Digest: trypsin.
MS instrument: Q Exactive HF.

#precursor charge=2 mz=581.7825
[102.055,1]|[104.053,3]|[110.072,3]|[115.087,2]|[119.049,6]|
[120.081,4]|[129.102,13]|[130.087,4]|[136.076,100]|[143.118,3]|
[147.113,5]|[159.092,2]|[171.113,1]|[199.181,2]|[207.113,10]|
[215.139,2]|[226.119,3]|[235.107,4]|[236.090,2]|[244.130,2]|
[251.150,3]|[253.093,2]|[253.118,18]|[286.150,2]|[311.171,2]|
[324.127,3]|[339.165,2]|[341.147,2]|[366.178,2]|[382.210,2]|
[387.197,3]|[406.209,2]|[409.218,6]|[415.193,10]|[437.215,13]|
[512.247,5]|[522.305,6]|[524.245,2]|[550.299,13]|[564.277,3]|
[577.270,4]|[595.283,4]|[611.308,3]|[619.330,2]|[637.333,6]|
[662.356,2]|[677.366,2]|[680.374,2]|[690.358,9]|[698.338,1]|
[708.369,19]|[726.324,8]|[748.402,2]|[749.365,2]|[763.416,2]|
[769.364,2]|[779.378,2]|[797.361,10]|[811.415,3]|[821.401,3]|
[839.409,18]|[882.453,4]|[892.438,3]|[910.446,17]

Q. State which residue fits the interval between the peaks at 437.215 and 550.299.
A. Gap of 113.084 observed, consistent with residue mass 113.084 for leucine or isoleucine (L/I).

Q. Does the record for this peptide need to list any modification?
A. No reportable modification.

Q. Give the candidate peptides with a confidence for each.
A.
#1 IADHISAMAYA: 99%

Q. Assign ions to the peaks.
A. [(253.12, "y2"), (437.22, "b4"), (550.30, "b5"), (637.33, "b6"), (708.37, "b7"), (839.41, "b8"), (910.45, "b9"), (235.11, "y2-H2O"), (690.36, "b7-H2O"), (821.40, "b8-H2O"), (892.44, "b9-H2O"), (409.22, "a4"), (522.31, "a5"), (680.37, "a7"), (811.42, "a8"), (882.45, "a9"), (251.15, "int(HI)"), (253.09, "int(DH)"), (366.18, "int(DHI)"), (104.05, "M immonium"), (110.07, "H immonium"), (136.08, "Y immonium")]

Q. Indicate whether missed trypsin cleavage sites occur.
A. No missed cleavages.

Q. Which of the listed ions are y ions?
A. y2.

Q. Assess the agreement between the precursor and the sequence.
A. Using the theoretical m/z of 581.7817, one obtains an error of +1.4 ppm.